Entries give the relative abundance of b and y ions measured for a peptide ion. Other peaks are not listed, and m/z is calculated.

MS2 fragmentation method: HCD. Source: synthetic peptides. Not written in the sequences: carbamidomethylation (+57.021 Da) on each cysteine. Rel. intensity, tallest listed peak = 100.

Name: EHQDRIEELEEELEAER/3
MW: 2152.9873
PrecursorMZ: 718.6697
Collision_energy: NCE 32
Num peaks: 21
175.12 37 y1
267.11 35 b2
375.20 36 y3
454.71 17 b7++
504.24 32 y4
519.24 20 b8++
575.78 13 b9++
617.33 46 y5
640.30 19 b10++
704.82 13 b11++
746.37 39 y6
769.34 9 b12++
875.41 64 y7
880.42 20 y14++
890.41 9 b14++
908.42 12 b7
944.45 100 y15++
1004.45 52 y8
1037.46 23 b8
1117.54 12 y9
1150.55 12 b9

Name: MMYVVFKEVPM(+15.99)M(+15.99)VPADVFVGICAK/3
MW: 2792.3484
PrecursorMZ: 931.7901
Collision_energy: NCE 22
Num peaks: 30
147.11 3 y1
263.09 15 b2
378.18 6 y3
426.15 20 b3
491.26 3 y4
525.22 19 b4
548.29 9 y5
588.81 45 y11++
624.29 15 b5
638.34 4 y12++
647.35 4 y6
686.33 8 b11++
759.85 26 b12++
771.36 7 b6
794.42 11 y7
809.38 28 b13++
833.90 90 y15++
893.49 6 y8
1008.52 6 y9
1012.01 4 y18++
1028.49 6 b8
1085.54 25 y19++
1127.56 72 b9
1135.08 23 y20++
1176.61 100 y11
1184.61 9 y21++
1266.14 10 y22++
1275.68 5 y12
1371.65 5 b11
1617.75 9 b13

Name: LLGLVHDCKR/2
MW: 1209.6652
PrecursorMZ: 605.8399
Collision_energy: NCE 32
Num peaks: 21
175.12 36 y1
227.18 23 b2
284.20 58 b3
303.21 3 y2
358.17 37 y5++
397.28 14 b4
407.70 29 y6++
463.24 27 y3
464.25 15 y7++
492.76 86 y8++
496.35 3 b5
549.30 49 y9++
578.27 41 y4
633.41 7 b6
715.33 100 y5
748.44 4 b7
814.40 65 y6
927.48 7 y7
984.50 69 y8
1036.56 4 b9
1097.59 5 y9

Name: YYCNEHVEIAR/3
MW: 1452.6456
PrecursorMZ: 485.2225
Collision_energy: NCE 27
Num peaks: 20
175.12 2 y1
246.16 2 y2
327.13 5 b2
359.24 3 y3
362.71 4 y6++
427.23 2 y7++
434.16 2 b6++
483.69 1 b7++
484.25 10 y8++
487.16 1 b3
488.28 9 y4
548.21 1 b8++
564.27 100 y9++
587.35 9 y5
645.80 66 y10++
724.41 6 y6
730.25 1 b5
853.45 3 y7
867.31 1 b6
967.50 3 y8

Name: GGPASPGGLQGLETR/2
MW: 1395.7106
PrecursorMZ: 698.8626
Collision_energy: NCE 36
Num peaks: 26
115.05 1 b2
175.12 6 y1
212.10 32 b3
276.17 20 y2
283.14 7 b4
370.17 11 b5
405.21 4 y3
467.22 1 b6
514.28 14 y10++
518.29 2 y4
524.25 1 b7
557.80 2 y11++
575.31 14 y5
641.84 1 y13++
694.35 1 b9
703.37 10 y6
816.46 4 y7
822.41 1 b10
873.48 9 y8
879.43 1 b11
930.50 18 y9
992.52 1 b12
1027.55 100 y10
1114.59 20 y11
1185.62 5 y12
1282.68 1 y13

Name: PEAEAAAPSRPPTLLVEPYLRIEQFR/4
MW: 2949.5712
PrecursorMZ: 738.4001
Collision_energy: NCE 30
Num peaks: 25
175.12 4 y1
227.10 49 b2
298.14 29 b3
427.18 21 b4
450.25 2 y3
490.74 3 b10++
498.22 14 b5
569.26 11 b6
611.34 28 y9++
638.32 1 b13++
640.29 9 b7
657.71 2 y16+++
692.37 2 y5
694.86 2 b14++
725.40 4 y11++
771.10 64 y19+++
794.78 51 y20+++
818.46 68 y21+++
834.45 2 b23+++
842.14 61 y22+++
865.46 3 b17++
885.15 36 y23+++
908.83 100 y24+++
951.85 31 y25+++
986.06 8 y16++

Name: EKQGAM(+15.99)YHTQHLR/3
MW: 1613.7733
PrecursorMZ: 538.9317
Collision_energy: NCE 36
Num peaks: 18
175.12 34 y1
258.14 5 b2
288.20 19 y2
327.69 6 y5++
386.20 16 b3
396.22 23 y6++
425.26 29 y3
477.75 14 y7++
551.27 8 y8++
553.32 43 y4
586.79 7 y9++
615.30 42 y10++
654.37 100 y5
679.33 7 y11++
791.43 60 y6
954.49 29 y7
961.42 2 b8
1101.53 2 y8

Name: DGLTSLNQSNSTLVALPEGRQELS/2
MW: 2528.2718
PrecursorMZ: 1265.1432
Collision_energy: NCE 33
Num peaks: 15
286.14 3 b3
387.19 4 b4
474.22 2 b5
587.30 3 b6
632.34 1 y5
689.36 13 y6
818.40 2 y7
829.41 5 b8
915.45 100 y8
916.44 16 b9
1028.54 23 y9
1099.57 32 y10
1198.64 13 y11
1311.73 3 y12
1412.77 2 y13

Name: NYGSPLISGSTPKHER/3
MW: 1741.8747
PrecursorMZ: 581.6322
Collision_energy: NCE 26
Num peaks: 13
175.12 6 y1
278.11 21 b2
335.14 3 b3
422.17 2 b4
499.75 8 y9++
556.30 6 y10++
612.84 2 y11++
661.36 50 y12++
666.37 6 y5
704.88 13 y13++
733.39 100 y14++
911.47 5 y8
998.50 15 y9

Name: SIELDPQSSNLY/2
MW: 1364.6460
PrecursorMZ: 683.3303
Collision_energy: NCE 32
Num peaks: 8
182.08 81 y1
201.12 100 b2
295.17 21 y2
330.17 62 b3
443.25 16 b4
558.28 23 b5
583.27 12 y5
808.38 48 y7

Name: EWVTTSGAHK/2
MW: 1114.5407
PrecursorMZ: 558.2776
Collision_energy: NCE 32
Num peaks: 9
147.11 10 y1
284.17 22 y2
316.13 31 b2
351.18 24 y7++
400.72 12 y8++
499.26 31 y5
600.31 34 y6
701.36 100 y7
800.43 58 y8